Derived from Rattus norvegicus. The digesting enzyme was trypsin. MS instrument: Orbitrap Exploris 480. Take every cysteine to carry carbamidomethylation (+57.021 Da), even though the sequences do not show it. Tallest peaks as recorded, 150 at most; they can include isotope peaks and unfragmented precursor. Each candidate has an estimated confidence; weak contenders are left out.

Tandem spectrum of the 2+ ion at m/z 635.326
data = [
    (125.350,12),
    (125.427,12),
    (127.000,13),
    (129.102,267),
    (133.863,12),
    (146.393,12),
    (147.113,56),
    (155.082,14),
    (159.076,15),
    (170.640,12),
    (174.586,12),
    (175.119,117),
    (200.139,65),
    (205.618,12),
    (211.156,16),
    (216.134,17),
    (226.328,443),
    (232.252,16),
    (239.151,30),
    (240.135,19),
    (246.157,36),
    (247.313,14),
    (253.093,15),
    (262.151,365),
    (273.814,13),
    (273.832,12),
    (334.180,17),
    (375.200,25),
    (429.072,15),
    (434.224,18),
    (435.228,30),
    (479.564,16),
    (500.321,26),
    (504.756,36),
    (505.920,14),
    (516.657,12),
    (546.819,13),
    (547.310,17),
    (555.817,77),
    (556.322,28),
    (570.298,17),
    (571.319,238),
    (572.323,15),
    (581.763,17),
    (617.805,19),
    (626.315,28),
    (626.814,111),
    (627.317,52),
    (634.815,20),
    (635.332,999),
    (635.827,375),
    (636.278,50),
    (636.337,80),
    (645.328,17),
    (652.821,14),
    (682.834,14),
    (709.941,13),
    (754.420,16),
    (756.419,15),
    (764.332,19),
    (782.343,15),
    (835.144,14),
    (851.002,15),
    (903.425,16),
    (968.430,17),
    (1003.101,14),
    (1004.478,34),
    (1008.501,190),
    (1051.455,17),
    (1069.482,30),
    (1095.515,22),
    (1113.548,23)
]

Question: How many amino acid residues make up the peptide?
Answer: It has 10 residues.

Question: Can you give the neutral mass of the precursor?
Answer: First m/z − 1.00728, then × 2: 1268.637 Da.

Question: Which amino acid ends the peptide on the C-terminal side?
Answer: Arginine (R)

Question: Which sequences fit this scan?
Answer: RVLHSYHDSR, 0.95

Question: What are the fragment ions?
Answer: 175.119 [y1]; 239.151 [b2-NH3]; 262.151 [y2]; 504.756 [b8++]; 626.315 [precursor-H2O++]; 626.814 [precursor-NH3++]; 627.317 [precursor-NH3++ M+1]; 756.419 [b6]; 764.332 [y6]; 1008.501 [b8]; 1113.548 [y9]

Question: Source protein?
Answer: Septin (Septin6, A0A8I6AA08), residues 138 to 147.